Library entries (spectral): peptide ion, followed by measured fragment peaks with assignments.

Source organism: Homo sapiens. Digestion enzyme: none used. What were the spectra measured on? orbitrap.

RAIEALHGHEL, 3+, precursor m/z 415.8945
110.071	999	imm H
112.087	31	imm R-NH3
120.081	158	?
129.102	136	?
132.102	134	y1
133.086	103	?
136.076	31	?
147.113	30	?
167.093	71	?
175.119	46	?
177.112	35	?
191.118	30	?
195.088	134	?
197.128	50	?
203.081	43	?
221.103	39	?
233.150	31	?
243.134	46	y2-H2O
258.638	33	?
267.110	31	?
310.164	37	?
314.136	53	?
318.677	37	?
323.848	48	?
332.146	40	internal HGH
341.229	60	b3
352.198	38	?
372.537	35	?
379.208	48	internal ALHG
383.733	45	?
398.204	38	y3
410.231	46	?
424.740	47	b8++
429.220	49	?
430.736	62	?
442.278	41	a4
455.226	32	y4
470.272	198	b4
513.315	47	a5
541.309	204	b5
544.263	59	?
591.327	105	?
592.284	31	y5
608.353	48	?
619.321	49	?
626.398	131	a6
654.392	143	b6
657.346	35	?
690.943	34	?
721.437	117	?
732.405	41	?
749.433	166	?
785.405	111	?
791.454	58	b7
848.474	153	b8
849.496	265	?
860.464	64	?
877.498	535	?
957.536	253	?
969.532	59	?
986.554	580	?
1014.550	85	?
1069.590	90	?
1179.533	39	?
Confidence: near certain

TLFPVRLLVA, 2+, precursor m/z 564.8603
110.071	25	?
116.071	40	?
120.081	431	imm F
129.055	88	?
129.102	73	?
133.065	20	?
136.076	75	?
147.080	26	?
149.060	20	?
151.112	122	?
159.092	68	?
166.086	49	?
167.070	24	?
169.133	39	?
175.075	59	?
177.127	45	?
182.081	20	?
184.073	65	?
187.144	744	a2
189.124	28	y2
193.086	59	?
197.129	23	b2-H2O
203.081	21	?
211.097	19	?
215.139	306	b2
227.031	29	?
233.165	24	?
237.112	25	?
245.077	27	?
249.112	76	?
249.123	19	?
276.205	37	?
294.182	29	?
313.180	63	?
336.203	59	?
349.739	38	?
353.229	33	internal PVR
362.207	26	b3
387.217	150	?
405.227	63	?
423.238	77	?
449.286	67	y8-NH3++
483.272	20	?
500.299	28	internal FPVR
551.403	39	?
562.372	38	?
571.392	26	y5
579.397	158	internal PVRLL
613.382	42	?
650.472	34	?
670.461	56	y6
678.466	103	internal PVRLLV
696.477	37	?
698.471	57	?
726.466	92	?
767.513	999	y7
797.540	40	?
799.521	26	a7
825.535	38	?
827.513	25	b7
843.546	32	?
912.603	40	a8
914.581	463	y8
940.598	19	b8
Confidence: near certain

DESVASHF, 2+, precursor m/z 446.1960
110.071	679	imm H
120.081	147	imm F
129.102	270	?
133.061	43	?
136.076	148	?
149.045	93	?
154.050	58	?
157.061	84	?
159.077	44	internal AS
159.092	87	?
159.113	245	internal SV-CO
165.055	51	?
166.086	45	y1
172.060	52	?
181.061	441	?
182.081	45	?
187.108	98	internal SV
188.071	129	?
197.103	78	internal SH-CO
199.071	224	?
200.055	46	?
207.088	55	internal SH-H2O
208.072	58	?
217.082	999	a2
225.043	47	?
225.098	274	internal SH
245.077	429	b2
257.140	40	?
260.115	59	?
277.698	36	?
278.125	98	internal ASH-H2O
279.146	32	?
285.135	79	y2-H2O
293.150	38	?
296.088	36	?
296.136	128	internal ASH
303.145	620	y2
311.146	53	?
314.098	138	b3-H2O
332.109	57	b3
333.103	101	?
359.029	141	?
360.028	418	?
372.167	44	y3-H2O
390.177	281	y3
395.203	32	internal VASH
396.967	49	?
403.244	33	?
419.009	65	?
428.996	33	?
436.230	45	?
443.204	54	y4-H2O
454.241	116	?
461.214	337	y4
464.225	60	?
482.236	34	?
515.282	56	?
527.294	32	?
560.282	40	y5
612.383	42	?
647.313	155	y6
653.457	113	?
683.027	111	?
891.558	173	?
Confidence: near certain

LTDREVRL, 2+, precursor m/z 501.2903
110.071	32	?
112.087	15	imm R-NH3
115.087	15	?
120.081	26	?
129.102	89	?
132.102	16	y1
133.086	18	?
136.076	97	?
143.118	14	?
147.113	11	?
159.113	16	?
165.055	31	?
169.133	16	?
173.128	16	?
175.119	34	?
182.081	55	?
187.144	35	a2
197.128	13	b2-H2O
201.123	15	?
203.080	24	?
215.139	18	b2
217.082	10	internal TD
223.108	12	?
226.082	11	?
227.035	14	?
269.113	11	?
271.177	17	y2-NH3
274.188	60	?
283.237	18	?
311.670	13	?
328.197	11	y5-NH3++
354.214	12	?
355.125	11	?
387.271	45	y3
388.206	16	?
394.225	12	y6++
403.748	20	?
427.230	21	b7-NH3++
435.743	46	b7++
436.236	27	y7-NH3++
461.760	12	?
479.278	24	?
486.267	20	b4
516.313	16	y4
559.331	95	?
587.315	56	a5
615.309	78	b5
655.388	25	y5-NH3
657.332	30	?
672.414	82	y5
674.358	17	?
686.384	25	a6
714.381	33	b6
715.373	18	?
740.370	18	?
758.378	46	?
770.416	78	y6-NH3
827.442	13	?
844.462	75	?
853.453	29	b7-NH3
871.462	154	y7-NH3
888.489	999	y7
983.562	55	?
1001.574	536	precursor
Confidence: near certain

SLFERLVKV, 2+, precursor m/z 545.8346
110.071	103	?
120.081	999	imm F
129.102	659	?
132.102	43	?
133.086	153	?
136.076	240	?
143.118	50	?
165.055	49	?
166.086	478	?
173.128	920	a2
182.081	78	?
185.165	44	?
201.123	168	b2
203.081	67	?
217.082	74	?
229.155	64	y2-NH3
231.098	50	?
241.082	44	?
245.077	65	?
246.181	116	y2
253.118	70	?
267.135	60	?
277.119	43	?
279.171	88	?
286.122	45	?
385.190	61	?
405.227	44	?
416.193	43	?
433.220	70	internal FER
455.334	41	?
497.356	45	internal RLVK
518.310	41	?
529.277	53	?
613.366	54	?
614.435	40	y5
617.377	43	?
626.401	107	?
633.335	259	b5
641.361	212	?
645.373	65	?
654.917	55	?
684.345	58	?
684.405	104	?
712.398	507	?
718.423	94	a6
743.474	162	y6
746.417	192	b6
773.467	407	?
783.472	605	?
791.476	97	?
811.467	400	?
817.493	456	a7
831.414	42	?
845.487	216	b7
849.485	47	?
862.513	64	?
873.518	62	y7-NH3
890.545	730	y7
896.557	146	?
973.583	90	b8
1138.720	97	?
1166.708	65	?
1209.755	240	?
1237.756	180	?
Confidence: near certain

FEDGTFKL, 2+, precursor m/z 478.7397
110.071	35	?
120.081	999	imm F
129.102	310	?
130.065	34	?
132.102	115	y1
133.086	116	?
136.076	48	?
143.118	26	?
147.113	34	?
159.092	49	?
170.154	69	?
173.129	85	?
183.113	36	?
185.129	23	?
185.165	194	?
186.091	26	?
187.181	45	?
189.087	21	?
197.129	21	?
199.181	34	?
201.123	61	?
213.160	70	?
221.129	48	?
227.035	22	?
227.176	21	?
233.165	21	?
240.135	63	?
249.124	189	a2
256.093	54	internal DGT-H2O
258.146	29	?
260.198	126	y2
261.155	28	?
263.176	26	?
274.104	40	internal DGT
276.171	52	?
277.119	35	b2
279.170	94	?
298.213	34	?
335.193	25	?
353.218	44	?
367.125	23	?
371.229	79	?
379.201	46	?
401.178	40	?
407.266	27	y3
448.276	24	?
455.189	25	?
471.280	40	?
484.313	21	?
485.279	23	?
550.813	21	?
582.355	27	?
597.313	24	?
611.353	41	?
659.350	23	?
680.360	33	y6
696.444	29	?
724.438	32	?
725.383	23	?
726.401	23	?
743.502	46	?
745.482	40	?
829.507	50	?
1083.591	86	?
Confidence: very likely